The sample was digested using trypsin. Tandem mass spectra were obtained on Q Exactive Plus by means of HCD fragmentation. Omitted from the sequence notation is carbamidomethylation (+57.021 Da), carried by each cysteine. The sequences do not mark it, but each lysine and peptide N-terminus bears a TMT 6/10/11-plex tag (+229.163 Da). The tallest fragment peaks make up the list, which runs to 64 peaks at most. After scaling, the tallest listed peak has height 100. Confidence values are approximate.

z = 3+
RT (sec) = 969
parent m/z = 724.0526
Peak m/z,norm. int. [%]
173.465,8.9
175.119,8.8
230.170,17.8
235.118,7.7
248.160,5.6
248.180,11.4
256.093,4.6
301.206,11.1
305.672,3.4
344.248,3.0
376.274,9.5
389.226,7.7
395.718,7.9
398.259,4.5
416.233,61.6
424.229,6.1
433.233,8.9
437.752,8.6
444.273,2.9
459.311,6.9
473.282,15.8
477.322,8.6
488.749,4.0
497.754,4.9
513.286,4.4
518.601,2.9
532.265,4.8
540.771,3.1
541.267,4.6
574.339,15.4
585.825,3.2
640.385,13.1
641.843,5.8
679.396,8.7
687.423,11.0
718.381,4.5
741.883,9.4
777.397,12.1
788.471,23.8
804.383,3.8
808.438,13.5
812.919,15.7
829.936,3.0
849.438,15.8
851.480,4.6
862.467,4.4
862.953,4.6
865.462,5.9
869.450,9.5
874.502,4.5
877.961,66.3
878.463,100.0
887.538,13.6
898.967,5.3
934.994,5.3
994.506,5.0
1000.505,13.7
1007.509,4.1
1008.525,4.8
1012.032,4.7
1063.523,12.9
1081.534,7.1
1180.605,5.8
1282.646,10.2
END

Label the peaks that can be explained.
175.119 -> y1 | 473.282 -> y4 | 804.383 -> y7 | 1000.505 -> y9 | 877.961 -> y15++ | 301.206 -> b1 | 416.233 -> b2 | 513.286 -> b3 | 851.480 -> b6 | 585.825 -> b8++ | 849.438 -> b13++ | 898.967 -> b14++ | 869.450 -> y15-NH3++ | 718.381 -> precursor-NH3+++ | 230.170 -> intact tag | 878.463 -> y15++ 13C

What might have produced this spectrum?
ADPPIQYRPVSEDVAQR
Chance of being right: 99%
Lower-ranked matches: none found

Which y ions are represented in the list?
y1, y4, y7, y9 and y15.